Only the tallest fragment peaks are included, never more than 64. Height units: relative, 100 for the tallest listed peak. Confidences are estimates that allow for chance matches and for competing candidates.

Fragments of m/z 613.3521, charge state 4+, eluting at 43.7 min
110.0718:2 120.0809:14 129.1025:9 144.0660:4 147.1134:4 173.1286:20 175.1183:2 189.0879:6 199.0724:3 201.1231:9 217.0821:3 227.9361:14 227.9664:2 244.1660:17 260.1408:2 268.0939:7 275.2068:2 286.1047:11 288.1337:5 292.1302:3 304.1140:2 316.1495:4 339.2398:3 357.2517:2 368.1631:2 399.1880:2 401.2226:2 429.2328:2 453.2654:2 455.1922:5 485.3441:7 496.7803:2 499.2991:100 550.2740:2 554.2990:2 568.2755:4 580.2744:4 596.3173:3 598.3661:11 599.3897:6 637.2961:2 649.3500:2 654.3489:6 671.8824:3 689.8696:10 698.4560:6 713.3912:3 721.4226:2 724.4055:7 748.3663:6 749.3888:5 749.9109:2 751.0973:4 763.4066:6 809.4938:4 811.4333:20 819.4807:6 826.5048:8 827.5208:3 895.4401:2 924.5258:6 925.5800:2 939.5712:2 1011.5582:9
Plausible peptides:
1. TVDLLKGQHLSDAFVQVNPLKK | confident, 99%
Modifications: none; Elemental formula: C111H184N30O32; Calculated mass: 2449.3693 Da; Precursor mass error: +4.1 ppm; Explained intensity: 29%; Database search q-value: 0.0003; Protein match: glutathione transferase (LOC101726608, A0AAX6P4B8); Protein positions: 32-53; Protein's organism: Heterocephalus glaber
Fragment annotation: [(147.1134, "y1"), (275.2068, "y2"), (485.3441, "y4"), (599.3897, "y5"), (698.4560, "y6"), (826.5048, "y7"), (925.5800, "y8"), (201.1231, "b2"), (316.1495, "b3"), (429.2328, "b4"), (496.7803, "b9(2+)"), (654.3489, "b12(2+)"), (689.8696, "b13(2+)"), (763.4066, "b14(2+)"), (129.1025, "y1-H2O"), (809.4938, "y7-NH3"), (173.1286, "a2"), (339.2398, "internal PLK"), (110.0718, "imm H"), (120.0809, "imm F")]
Probably mixed in: DTSLSGFYIPK (2+, m/z 614.32): b2 217.0821, y2 244.1660, b3 304.1140, y3 357.2517, y6 724.4055, y7 811.4333

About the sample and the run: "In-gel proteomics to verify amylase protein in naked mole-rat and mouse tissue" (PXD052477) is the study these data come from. Organisms in this study: Mus musculus and Heterocephalus glaber. Conditions of this sample: extract: in-gel tryptic digest. Peptides were generated by digestion with trypsin. MS/MS on Orbitrap Exploris 480, fragmentation by HCD.